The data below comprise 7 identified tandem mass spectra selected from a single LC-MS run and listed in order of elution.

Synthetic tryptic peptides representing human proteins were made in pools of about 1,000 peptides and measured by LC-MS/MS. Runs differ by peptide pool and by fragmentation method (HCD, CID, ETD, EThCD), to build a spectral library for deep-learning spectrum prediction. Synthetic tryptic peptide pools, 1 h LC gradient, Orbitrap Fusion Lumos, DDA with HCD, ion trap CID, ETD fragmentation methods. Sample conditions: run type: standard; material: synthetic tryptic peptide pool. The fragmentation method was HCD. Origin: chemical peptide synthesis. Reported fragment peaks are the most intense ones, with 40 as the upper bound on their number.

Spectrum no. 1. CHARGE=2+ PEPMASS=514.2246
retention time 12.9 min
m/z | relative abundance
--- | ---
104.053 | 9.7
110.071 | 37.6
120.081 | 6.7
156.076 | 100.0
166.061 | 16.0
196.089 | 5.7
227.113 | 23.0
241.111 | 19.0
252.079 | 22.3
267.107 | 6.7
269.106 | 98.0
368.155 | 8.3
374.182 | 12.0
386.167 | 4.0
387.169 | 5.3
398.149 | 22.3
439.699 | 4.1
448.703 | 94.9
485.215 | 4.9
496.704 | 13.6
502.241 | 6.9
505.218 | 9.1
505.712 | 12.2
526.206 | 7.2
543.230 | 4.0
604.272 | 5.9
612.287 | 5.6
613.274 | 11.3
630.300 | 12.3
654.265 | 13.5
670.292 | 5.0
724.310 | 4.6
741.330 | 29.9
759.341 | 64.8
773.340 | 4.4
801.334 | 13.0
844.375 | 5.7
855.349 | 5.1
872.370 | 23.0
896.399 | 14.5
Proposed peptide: MHEQQFAH
Confidence: high, 99%
Peak identities: 156.076 -> y1; 269.106 -> b2; 448.703 -> y7^2; 759.341 -> y6; 110.071 -> imm. H; 741.330 -> y6-18; 872.370 -> b7; 227.113 -> y2; 398.149 -> b3; 241.111 -> a2; 896.399 -> y7; 654.265 -> b5; 801.334 -> b6; 630.300 -> y5; 505.712 -> precursor-17^2; 374.182 -> y3; 613.274 -> y5-17; 104.053 -> imm. M; 505.218 -> precursor-18^2; 368.155 -> internal-EQQ-18; 526.206 -> b4; 502.241 -> y4; 120.081 -> imm. F; 267.107 -> internal-HE; 844.375 -> a7; 855.349 -> b7-17; 485.215 -> y4-17; 773.340 -> a6; 439.699 -> y7-18^2; 386.167 -> internal-EQQ

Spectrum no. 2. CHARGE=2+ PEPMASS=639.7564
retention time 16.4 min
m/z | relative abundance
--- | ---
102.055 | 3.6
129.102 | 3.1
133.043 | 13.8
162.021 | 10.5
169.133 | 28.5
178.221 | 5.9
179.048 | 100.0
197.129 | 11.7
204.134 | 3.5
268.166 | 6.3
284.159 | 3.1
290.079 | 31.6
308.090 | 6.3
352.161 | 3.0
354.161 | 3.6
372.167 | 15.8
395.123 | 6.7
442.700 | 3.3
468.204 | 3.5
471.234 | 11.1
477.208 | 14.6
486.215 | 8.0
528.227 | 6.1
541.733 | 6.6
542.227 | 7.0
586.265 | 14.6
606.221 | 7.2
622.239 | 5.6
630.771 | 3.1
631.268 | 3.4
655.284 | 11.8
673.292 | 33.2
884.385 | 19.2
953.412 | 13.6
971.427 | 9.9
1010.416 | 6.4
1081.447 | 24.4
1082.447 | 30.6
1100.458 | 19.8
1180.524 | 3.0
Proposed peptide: FSHVDSPNSEC[Carbamidomethyl]
Confidence: high, 99%
Peak identities: 179.048 -> y1; 673.292 -> b6; 290.079 -> y2-18; 1082.447 -> b10-18; 1100.458 -> b10; 884.385 -> b8; 372.167 -> b3; 586.265 -> b5; 477.208 -> b9-18^2; 133.043 -> imm. C(cam); 953.412 -> b9-18; 655.284 -> b6-18; 471.234 -> b4; 971.427 -> b9; 486.215 -> b9^2; 606.221 -> y5; 542.227 -> b10-17^2; 395.123 -> y3; 541.733 -> b10-18^2; 308.090 -> y2; 102.055 -> imm. E; 354.161 -> b3-18; 442.700 -> b8^2; 352.161 -> internal-HVD

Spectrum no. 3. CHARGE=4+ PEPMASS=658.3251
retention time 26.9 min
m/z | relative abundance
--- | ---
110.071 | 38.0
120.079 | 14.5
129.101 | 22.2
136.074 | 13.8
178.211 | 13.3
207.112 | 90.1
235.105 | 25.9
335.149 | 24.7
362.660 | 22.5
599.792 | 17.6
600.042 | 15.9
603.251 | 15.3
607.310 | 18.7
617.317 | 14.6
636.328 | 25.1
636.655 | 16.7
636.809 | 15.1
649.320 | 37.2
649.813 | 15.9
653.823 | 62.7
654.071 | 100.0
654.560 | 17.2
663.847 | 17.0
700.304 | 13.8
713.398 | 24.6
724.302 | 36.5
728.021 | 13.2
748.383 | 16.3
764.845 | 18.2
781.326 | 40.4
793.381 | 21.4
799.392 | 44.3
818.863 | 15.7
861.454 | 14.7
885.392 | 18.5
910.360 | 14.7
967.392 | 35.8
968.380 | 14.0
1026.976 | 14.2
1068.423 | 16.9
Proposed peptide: FSQKGSLISHQLVHTGEGPYEC[Carbamidomethyl]R
Confidence: high, 99%
Peak identities: 654.071 -> precursor-17^4; 207.112 -> a2; 653.823 -> precursor-18^4; 799.392 -> y21^3; 781.326 -> y6; 110.071 -> imm. H; 724.302 -> y5; 967.392 -> y8; 235.105 -> b2; 636.328 -> b18^3; 335.149 -> y2; 713.398 -> b13^2; 362.660 -> y5^2; 607.310 -> b11^2; 885.392 -> y15^2; 764.845 -> y13-17^2; 599.792 -> y21^4; 663.847 -> b12^2; 1068.423 -> y9; 636.655 -> b18^3 13C; 748.383 -> b7; 600.042 -> y21^4 13C; 603.251 -> y10^2; 910.360 -> y7; 861.454 -> b8; 617.317 -> b17^3; 120.079 -> imm. F; 968.380 -> y8 13C; 700.304 -> y12-18^2; 136.074 -> imm. Y

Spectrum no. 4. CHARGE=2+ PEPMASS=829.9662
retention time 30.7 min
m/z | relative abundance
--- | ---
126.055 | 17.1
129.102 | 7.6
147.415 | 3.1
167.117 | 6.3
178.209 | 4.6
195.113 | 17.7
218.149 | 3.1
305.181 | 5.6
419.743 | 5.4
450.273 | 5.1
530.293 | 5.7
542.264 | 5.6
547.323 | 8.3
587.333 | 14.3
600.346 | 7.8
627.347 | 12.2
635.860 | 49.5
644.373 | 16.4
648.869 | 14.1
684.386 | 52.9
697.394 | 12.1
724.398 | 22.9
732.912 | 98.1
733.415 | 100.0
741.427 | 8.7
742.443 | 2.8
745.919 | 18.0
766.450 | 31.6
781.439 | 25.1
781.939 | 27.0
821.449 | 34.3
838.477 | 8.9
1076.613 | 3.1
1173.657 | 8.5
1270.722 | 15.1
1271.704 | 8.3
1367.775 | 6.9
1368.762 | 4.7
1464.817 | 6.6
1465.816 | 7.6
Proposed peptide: PPPPPPLAAPPPPGASAK
Confidence: high, 99%
Peak identities: 733.415 -> y16^2 13C; 732.912 -> y16^2; 684.386 -> y15^2; 635.860 -> y14^2; 821.449 -> y9; 781.939 -> y17^2 13C; 781.439 -> y17^2; 724.398 -> y8; 195.113 -> b2; 1270.722 -> y14; 587.333 -> y13^2; 627.347 -> y7; 838.477 -> b9; 1173.657 -> y13; 547.323 -> internal-PPPLAA; 129.102 -> y1-18; 1465.816 -> y16 13C; 1367.775 -> y15; 1464.817 -> y16; 167.117 -> a2; 530.293 -> y6; 305.181 -> y3; 450.273 -> internal-PPLAA; 1368.762 -> y15 13C; 1076.613 -> y12; 218.149 -> y2

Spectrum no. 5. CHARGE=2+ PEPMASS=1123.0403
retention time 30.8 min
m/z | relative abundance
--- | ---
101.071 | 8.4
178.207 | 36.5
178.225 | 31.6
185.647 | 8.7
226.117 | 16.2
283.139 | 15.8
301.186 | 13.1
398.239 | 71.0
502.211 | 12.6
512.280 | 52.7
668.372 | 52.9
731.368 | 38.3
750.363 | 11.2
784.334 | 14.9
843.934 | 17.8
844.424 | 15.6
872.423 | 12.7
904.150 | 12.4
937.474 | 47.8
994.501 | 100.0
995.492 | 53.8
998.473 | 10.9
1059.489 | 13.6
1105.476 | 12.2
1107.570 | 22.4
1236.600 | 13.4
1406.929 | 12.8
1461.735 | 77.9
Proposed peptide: GESDLGPQPQELGPGDGVGGPPGK
Confidence: fairly high, 90%
Peak identities: 994.501 -> y12; 1461.735 -> y16; 398.239 -> y4; 995.492 -> y12 13C; 668.372 -> y8; 512.280 -> y6; 937.474 -> y11; 731.368 -> y16^2; 1107.570 -> y13; 843.934 -> y18^2; 226.117 -> internal-PQ; 283.139 -> internal-GPQ; 844.424 -> y18^2 13C; 784.334 -> b8; 1236.600 -> y14; 301.186 -> y3; 872.423 -> y19^2; 502.211 -> b5; 101.071 -> imm. Q

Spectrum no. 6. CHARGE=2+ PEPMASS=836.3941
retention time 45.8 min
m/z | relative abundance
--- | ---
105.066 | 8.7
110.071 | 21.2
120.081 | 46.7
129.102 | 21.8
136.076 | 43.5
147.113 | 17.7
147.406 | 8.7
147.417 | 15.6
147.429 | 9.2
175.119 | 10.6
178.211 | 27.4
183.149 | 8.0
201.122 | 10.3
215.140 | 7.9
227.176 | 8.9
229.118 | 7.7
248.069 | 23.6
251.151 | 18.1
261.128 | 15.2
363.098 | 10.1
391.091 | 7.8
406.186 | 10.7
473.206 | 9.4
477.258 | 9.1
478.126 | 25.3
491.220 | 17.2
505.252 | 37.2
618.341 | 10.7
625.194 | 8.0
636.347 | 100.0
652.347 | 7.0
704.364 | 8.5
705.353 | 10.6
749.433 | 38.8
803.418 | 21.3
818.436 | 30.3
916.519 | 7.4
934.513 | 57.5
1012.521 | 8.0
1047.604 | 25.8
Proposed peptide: SC[Carbamidomethyl]DDFLGQLPNGHVL
Confidence: high, 99%
Peak identities: 636.347 -> y6; 934.513 -> y9; 120.081 -> imm. F; 749.433 -> y7; 505.252 -> internal-PNGHV; 1047.604 -> y10; 478.126 -> b4; 248.069 -> b2; 110.071 -> imm. H; 491.220 -> internal-DDFL; 406.186 -> internal-PNGH; 363.098 -> b3; 625.194 -> b5; 391.091 -> internal-C[Carbamidomethyl]DD

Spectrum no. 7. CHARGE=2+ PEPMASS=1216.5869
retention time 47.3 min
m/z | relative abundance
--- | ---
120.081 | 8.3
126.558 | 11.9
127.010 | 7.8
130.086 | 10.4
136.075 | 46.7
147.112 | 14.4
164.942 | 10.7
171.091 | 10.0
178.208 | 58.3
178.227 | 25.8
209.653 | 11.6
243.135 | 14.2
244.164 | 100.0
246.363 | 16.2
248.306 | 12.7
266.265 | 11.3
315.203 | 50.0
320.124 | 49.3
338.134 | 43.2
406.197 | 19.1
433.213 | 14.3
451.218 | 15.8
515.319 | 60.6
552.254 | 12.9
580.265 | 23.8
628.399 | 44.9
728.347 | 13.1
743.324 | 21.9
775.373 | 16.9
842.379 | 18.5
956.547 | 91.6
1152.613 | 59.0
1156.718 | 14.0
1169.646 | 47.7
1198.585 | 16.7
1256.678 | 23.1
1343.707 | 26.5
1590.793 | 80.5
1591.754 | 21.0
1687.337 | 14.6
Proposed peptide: SYLEYVSC[Carbamidomethyl]SSSGGVGGDVLSLAPK
Confidence: fairly high, 85%
Peak identities: 244.164 -> y2; 956.547 -> y10; 515.319 -> y5; 1152.613 -> y13-17; 315.203 -> y3; 1169.646 -> y13; 136.075 -> imm. Y; 628.399 -> y6; 1343.707 -> y15; 1256.678 -> y14; 406.197 -> internal-YLE; 842.379 -> b7; 147.112 -> y1; 243.135 -> internal-LE; 130.086 -> y1-17